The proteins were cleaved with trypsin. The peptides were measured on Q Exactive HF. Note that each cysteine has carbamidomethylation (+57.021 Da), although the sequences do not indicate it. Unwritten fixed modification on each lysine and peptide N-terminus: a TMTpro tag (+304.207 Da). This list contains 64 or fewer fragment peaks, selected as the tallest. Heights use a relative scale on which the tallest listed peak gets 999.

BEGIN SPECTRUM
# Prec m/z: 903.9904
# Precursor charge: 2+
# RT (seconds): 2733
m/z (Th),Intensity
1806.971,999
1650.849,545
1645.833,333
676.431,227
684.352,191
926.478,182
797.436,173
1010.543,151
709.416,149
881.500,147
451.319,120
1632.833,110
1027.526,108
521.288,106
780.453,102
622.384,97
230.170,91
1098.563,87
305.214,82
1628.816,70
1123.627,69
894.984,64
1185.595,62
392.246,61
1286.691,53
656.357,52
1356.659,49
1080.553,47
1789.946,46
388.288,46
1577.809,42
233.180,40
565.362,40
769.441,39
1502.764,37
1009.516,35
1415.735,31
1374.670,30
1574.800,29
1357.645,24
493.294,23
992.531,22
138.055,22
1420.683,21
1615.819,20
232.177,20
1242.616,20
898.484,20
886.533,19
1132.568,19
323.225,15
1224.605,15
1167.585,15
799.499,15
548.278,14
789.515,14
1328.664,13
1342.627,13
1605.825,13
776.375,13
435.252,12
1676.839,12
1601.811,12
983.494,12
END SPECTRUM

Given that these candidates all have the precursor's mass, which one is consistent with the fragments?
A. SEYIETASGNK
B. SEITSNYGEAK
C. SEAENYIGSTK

Answer: A
How many b and y ions does each candidate match? 20 for A, 6 for B and 6 for C.

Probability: 0.99
Identified fragments:
  1806.971 parent+
  684.352 b3+
  926.478 b5+
  797.436 b4+
  1010.543 y7+
  709.416 y4+
  881.500 y6+
  451.319 y1+
  1027.526 b6+
  521.288 b2+
  780.453 y5+
  622.384 y3+
  1098.563 b7+
  305.214 cleaved tag
  1123.627 y8+
  894.984 parent-H2O++
  1185.595 b8+
  392.246 b1+
  1286.691 y9+
  656.357 a3+
  1356.659 b10+
  1080.553 b7-H2O+
  565.362 y2+
  769.441 a4+
  1009.516 b6-H2O+
  1415.735 y10+
  493.294 a2+
  992.531 y7-H2O+
  1242.616 b9+
  898.484 a5+
  1224.605 b9-H2O+
  1167.585 b8-H2O+
  1328.664 a10+